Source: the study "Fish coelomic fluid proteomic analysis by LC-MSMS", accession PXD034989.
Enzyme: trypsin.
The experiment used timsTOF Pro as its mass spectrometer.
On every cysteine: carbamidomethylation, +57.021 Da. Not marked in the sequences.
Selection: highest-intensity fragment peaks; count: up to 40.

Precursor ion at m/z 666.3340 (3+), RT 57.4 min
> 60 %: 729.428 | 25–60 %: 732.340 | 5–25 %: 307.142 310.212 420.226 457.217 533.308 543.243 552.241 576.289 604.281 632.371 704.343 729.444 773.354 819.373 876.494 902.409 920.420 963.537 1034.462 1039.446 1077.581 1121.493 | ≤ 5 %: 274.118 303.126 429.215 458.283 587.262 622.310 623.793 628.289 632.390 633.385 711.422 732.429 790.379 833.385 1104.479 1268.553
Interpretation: GRDQFQSTNSFPVIICK
Estimated confidence: 0.99
PTMs: only the fixed ones; Elemental formula: C87H137N25O27S; Measured neutral mass: 1995.980 Da; Order not shown by the fragments: G1-Q4, C16-K17
Interpreted peaks: 729.428 y6 | 732.340 b6 | 819.373 b7 | 576.289 a5 | 604.281 b5 | 902.409 b8-H2O | 876.494 y7 | 920.420 b8 | 310.212 int. PVI | 307.142 y2 | 533.308 y4 | 552.241 b10-H2O++ | 420.226 y3 | 457.217 b4 | 1121.493 b10 | 704.343 a6 | 963.537 y8 | 1077.581 y9 | 632.371 y5 | 1034.462 b9 | 303.126 int. STN | 1268.553 b11 | 587.262 b5-NH3 | 1104.479 b10-NH3